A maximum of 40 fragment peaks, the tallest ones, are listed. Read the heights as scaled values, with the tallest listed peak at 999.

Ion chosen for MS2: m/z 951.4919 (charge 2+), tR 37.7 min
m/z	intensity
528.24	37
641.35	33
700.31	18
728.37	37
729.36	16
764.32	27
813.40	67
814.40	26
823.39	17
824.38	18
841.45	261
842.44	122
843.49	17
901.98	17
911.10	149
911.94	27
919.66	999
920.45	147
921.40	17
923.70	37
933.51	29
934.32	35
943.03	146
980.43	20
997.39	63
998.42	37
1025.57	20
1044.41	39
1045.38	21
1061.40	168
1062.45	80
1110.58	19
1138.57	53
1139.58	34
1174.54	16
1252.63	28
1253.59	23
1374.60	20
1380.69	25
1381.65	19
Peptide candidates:
#1 RELELSLPSLNQNM(ox)NK (prob. 99%)
Modifications: oxidation on M14; Elemental formula: C79H136N24O28S; Cleavages seen: 8 of 15; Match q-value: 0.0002; Neutral mass: 1900.969 Da; Order not shown by the fragments: R1-E4, P8-S9, N13-K16
Annotated peaks:
841.45 → b7
1061.40 → y9
842.44 → b7 13C
1062.45 → y9 13C
813.40 → a7
1138.57 → b10
1044.41 → y9-NH3
728.37 → b6
528.24 → b4
1139.58 → b10 13C
641.35 → b5
1252.63 → b11
764.32 → y6
1380.69 → b12
1253.59 → b11 13C
1045.38 → y9-NH3 13C
1025.57 → b9
1381.65 → b12 13C
824.38 → b7-NH3
823.39 → b7-H2O
729.36 → b6 13C

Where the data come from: Experimental condition: run type: standard; material: synthetic tryptic peptide pool. Peptides were fragmented with CID and the spectra were recorded on Orbitrap Fusion ETD. Low-resolution MS/MS; allow 0.5 m/z on fragment masses. Material: synthetic peptides.